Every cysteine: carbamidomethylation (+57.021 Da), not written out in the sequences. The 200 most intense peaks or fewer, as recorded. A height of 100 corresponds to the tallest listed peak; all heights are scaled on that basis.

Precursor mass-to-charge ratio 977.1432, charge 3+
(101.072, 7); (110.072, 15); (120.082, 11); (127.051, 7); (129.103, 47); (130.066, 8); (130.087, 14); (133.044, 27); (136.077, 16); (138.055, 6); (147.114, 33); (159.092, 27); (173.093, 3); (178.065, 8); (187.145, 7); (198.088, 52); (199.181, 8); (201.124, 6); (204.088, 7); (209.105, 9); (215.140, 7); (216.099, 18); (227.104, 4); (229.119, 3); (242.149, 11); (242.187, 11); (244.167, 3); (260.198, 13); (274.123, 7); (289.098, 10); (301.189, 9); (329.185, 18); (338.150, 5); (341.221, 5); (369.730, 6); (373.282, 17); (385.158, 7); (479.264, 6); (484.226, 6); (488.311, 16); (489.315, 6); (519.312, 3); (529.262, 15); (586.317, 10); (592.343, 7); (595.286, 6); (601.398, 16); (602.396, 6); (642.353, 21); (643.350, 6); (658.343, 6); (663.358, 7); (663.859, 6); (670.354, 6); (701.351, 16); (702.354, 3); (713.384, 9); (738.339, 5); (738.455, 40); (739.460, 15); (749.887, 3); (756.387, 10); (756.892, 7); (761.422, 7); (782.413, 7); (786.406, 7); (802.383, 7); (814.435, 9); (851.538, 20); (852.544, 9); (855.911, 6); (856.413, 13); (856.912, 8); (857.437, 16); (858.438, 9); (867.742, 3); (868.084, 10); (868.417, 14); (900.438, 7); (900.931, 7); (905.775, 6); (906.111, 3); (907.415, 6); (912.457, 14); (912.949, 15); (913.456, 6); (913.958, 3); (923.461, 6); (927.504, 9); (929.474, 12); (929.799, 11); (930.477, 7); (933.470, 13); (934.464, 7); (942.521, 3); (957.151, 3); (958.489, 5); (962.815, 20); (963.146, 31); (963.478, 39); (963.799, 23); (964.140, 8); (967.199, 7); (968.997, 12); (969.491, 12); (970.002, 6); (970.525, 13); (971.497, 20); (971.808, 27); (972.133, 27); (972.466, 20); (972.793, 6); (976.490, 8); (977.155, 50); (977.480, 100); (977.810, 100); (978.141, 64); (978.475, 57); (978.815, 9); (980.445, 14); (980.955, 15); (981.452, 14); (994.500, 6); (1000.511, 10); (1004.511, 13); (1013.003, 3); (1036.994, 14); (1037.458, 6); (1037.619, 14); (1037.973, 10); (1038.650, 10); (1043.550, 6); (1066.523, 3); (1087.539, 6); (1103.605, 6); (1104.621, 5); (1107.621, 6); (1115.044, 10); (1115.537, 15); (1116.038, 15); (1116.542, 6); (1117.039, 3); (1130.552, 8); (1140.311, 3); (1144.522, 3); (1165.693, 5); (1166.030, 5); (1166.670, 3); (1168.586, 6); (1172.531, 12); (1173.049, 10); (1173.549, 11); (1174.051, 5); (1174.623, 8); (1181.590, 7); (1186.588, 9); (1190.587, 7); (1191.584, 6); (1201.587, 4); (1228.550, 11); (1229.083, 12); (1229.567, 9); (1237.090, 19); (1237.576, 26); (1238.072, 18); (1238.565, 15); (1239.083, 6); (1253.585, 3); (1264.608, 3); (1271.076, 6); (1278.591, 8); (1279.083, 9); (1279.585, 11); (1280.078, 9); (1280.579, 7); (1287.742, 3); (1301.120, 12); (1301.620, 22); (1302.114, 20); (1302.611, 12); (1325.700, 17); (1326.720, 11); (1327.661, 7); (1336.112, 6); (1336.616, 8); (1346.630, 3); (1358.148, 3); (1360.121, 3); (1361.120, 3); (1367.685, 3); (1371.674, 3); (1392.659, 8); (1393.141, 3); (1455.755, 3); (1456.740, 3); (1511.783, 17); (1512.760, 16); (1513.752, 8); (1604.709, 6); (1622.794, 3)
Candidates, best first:
1. (carb)-TALKEDGVLCCQGECQWLHLDLIK 99%
Formula: C125H201N35O40S3
Calculated mass: 2928.3932 Da
Share of listed intensity explained: 36%
Source protein: Spermidine synthase (SRM, P19623)
Order not fixed by the main ion series: T1-A2, G7-V8, C11-Q12
Assigned peaks: 198.088 [b(2)-H2O], 129.103 [y(1)-H2O], 738.455 [y(6)], 147.114 [y(1)], 159.092 [W immonium], 133.044 [C(cam) immonium], 1301.620 [y(21)^2+ isotope], 851.538 [y(7)], 1302.114 [y(21)^2+ 2nd isotope], 1237.090 [y(20)^2+], 216.099 [b(2)], 329.185 [b(3)], 1511.783 [y(12)], 373.282 [y(3)], 1325.700 [y(10)], 601.398 [y(5)], 488.311 [y(4)], 857.437 [b(8)], 701.351 [b(6)], 1115.537 [y(18)^2+ isotope], 980.955 [y(15)^2+ isotope], 110.072 [H immonium], 1116.038 [y(18)^2+ 2nd isotope], 739.460 [y(6) isotope], 981.452 [y(15)^2+ 2nd isotope], 1037.619 [y(8)], 130.087 [y(1)-NH3], 1036.994 [y(16)^2+], 980.445 [y(15)^2+], 260.198 [y(2)], 970.525 [b(9)], 1301.120 [y(21)^2+], 1302.611 [y(21)^2+ 3rd isotope], 1228.550 [y(20)-NH3^2+], 242.187 [y(2)-H2O], 586.317 [b(5)], 1115.044 [y(18)^2+], 289.098 [int(CQ)], 756.387 [y(12)^2+], 858.438 [b(8) isotope], 852.544 [y(7) isotope], 301.189 [a(3)], 1130.552 [b(10)], 274.123 [int(LC)], 663.358 [y(10)^2+], 900.438 [y(14)^2+], 101.072 [Q immonium], 187.145 [y(3)^2+], 756.892 [y(12)^2+ isotope], 479.264 [int(LHLD)], 1604.709 [b(14)], 663.859 [y(10)^2+ isotope], 489.315 [y(4) isotope], 369.730 [y(6)^2+], 201.124 [int(LD-CO)], 1116.542 [y(18)^2+ 3rd isotope], 602.396 [y(5) isotope], 1165.693 [y(9)], 738.339 [b(13)^2+], 519.312 [y(8)^2+], 229.119 [int(LD)], 1622.794 [y(13)-NH3], 702.354 [b(6) isotope]

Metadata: The sample comes from Homo sapiens. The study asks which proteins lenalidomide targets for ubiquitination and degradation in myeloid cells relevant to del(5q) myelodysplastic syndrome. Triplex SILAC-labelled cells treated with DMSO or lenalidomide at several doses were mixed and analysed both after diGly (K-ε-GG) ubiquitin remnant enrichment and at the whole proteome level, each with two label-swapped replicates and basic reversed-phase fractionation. Sample conditions: extract: whole proteome; method: triplex SILAC (light/medium/heavy), basic reversed-phase fractionation, Q Exactive; silac mix: light DMSO, medium lenalidomide 1 uM, heavy lenalidomide 10 uM; fraction: 14. The peptides come from proteins digested with trypsin. MS/MS fragmentation: HCD.